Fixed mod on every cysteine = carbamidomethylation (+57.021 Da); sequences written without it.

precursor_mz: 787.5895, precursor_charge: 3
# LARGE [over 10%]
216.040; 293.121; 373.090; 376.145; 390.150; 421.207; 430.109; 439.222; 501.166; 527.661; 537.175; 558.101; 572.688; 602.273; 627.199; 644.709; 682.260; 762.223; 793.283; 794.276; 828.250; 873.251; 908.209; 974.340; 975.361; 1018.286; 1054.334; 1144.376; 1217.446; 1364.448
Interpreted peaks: 439.222 y3 +EYK; 682.260 y4 +Y[Phospho]; 1054.334 y6 +Y[Phospho]E; 527.661 y6 2+; 644.709 y8 2+ +AY; 537.175 b8 2+; 1144.376 b9 +A; 572.688 b9 2+; 421.207 y3-H2O; 793.283 y5-H2O; 794.276 y5-NH3; 975.361 b8-H3PO4; 216.040 immonium Y(ph)
Call: AS[Phospho]NKY[Phospho]GEYAYY[Phospho]EY[Phospho]EYK
Reliability: 0.20
Alternatives: AS[Phospho]NKY[Phospho]GEYAY[Phospho]YEY[Phospho]EYK - 0.10; AS[Phospho]NKYGEY[Phospho]AYY[Phospho]EY[Phospho]EYK - 0.10; ASNKY[Phospho]GEY[Phospho]AYY[Phospho]EY[Phospho]EYK - 0.05; anything else - 0.55
Measured neutral mass: 2359.747 Da

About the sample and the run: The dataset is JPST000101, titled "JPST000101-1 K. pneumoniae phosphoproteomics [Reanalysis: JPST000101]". Sampled organism(s): Klebsiella pneumoniae. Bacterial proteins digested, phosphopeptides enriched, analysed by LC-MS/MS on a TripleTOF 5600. Sample conditions: extract: phosphopeptide enrichment. The protein sample was treated with trypsin for digestion. Instrument used: TripleTOF 5600.